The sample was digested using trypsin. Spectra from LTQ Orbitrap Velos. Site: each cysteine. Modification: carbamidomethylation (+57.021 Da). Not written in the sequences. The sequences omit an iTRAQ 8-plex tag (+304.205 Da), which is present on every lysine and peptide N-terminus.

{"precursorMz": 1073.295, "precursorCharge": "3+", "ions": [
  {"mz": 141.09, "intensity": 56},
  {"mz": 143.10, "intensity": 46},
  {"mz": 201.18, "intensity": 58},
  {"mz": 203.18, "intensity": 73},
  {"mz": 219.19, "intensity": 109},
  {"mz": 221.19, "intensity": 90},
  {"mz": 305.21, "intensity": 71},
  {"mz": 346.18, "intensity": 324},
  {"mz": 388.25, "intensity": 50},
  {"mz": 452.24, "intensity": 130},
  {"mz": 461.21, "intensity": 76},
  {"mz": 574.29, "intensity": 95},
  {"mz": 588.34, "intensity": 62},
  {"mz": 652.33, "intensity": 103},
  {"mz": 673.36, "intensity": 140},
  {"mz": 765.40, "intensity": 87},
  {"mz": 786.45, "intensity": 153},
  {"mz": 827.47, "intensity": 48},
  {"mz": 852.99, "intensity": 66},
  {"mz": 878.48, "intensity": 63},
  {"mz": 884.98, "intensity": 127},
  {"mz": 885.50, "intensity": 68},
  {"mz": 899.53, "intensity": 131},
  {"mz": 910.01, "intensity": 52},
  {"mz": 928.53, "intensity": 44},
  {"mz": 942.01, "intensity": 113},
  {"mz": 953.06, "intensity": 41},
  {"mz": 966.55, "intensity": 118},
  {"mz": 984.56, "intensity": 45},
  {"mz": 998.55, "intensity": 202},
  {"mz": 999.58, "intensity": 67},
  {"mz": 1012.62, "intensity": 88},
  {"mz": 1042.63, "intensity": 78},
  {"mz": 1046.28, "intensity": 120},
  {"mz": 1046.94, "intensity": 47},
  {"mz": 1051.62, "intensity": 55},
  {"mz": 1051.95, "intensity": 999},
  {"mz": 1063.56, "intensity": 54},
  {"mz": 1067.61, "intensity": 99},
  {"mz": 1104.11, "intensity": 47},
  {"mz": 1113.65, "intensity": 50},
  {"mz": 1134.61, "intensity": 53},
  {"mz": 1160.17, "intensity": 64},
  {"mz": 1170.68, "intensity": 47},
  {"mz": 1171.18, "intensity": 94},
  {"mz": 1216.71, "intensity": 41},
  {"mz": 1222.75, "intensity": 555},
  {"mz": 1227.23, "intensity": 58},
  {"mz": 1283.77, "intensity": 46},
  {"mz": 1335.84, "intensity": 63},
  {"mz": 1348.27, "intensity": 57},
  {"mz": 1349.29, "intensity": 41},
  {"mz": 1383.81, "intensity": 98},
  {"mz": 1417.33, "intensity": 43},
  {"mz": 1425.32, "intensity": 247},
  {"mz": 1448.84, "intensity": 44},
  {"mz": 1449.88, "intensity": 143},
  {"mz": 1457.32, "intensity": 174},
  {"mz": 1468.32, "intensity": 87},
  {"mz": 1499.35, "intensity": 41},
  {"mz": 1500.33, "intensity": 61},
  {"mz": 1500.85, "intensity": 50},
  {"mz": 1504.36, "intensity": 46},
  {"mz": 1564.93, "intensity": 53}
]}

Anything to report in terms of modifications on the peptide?
Yes, this peptide carries oxidation on M1.

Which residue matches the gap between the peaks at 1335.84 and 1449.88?
They sit 114.04 apart, and that matches asparagine (N) (residue mass 114.04).

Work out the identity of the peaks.
346.18 y3+; 461.21 y4+; 574.29 y5+; 673.36 y6+; 786.45 y7+; 899.53 y8+; 1012.62 y9+; 1222.75 y11+; 1335.84 y12+; 1449.88 y13+; 1564.93 y14+; 1042.63 y16++; 1113.65 y18++; 1170.68 y19++; 1227.23 y20++; 1283.77 y21++; 1348.27 y22++; 1383.81 y23++; 452.24 b1+; 652.33 b3+; 765.40 b4+; 878.48 b5+; 1063.56 b7+; 1134.61 b8+; 827.47 b10++; 884.98 b11++; 942.01 b12++; 998.55 b13++; 1160.17 b16++; 1216.71 b17++; 999.58 b7-CH4SO+; 1051.95 parent-CH4SO+++; 1067.61 parent-NH3+++; 1171.18 y19++ M+1

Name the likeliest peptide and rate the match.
{"M[+15.9949]AELLNAASKDNLPLLIIVIDNGR": "90%"}

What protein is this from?
Transketolase-like pyrimidine-binding domain-containing protein (PTTT1_LOCUS10508, A0A8J9SH34), residues 206 to 229.

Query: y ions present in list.
y3, y4, y5, y6, y7, y8, y9, y11, y12, y13, y14, y16, y18, y19, y20, y21, y22 and y23.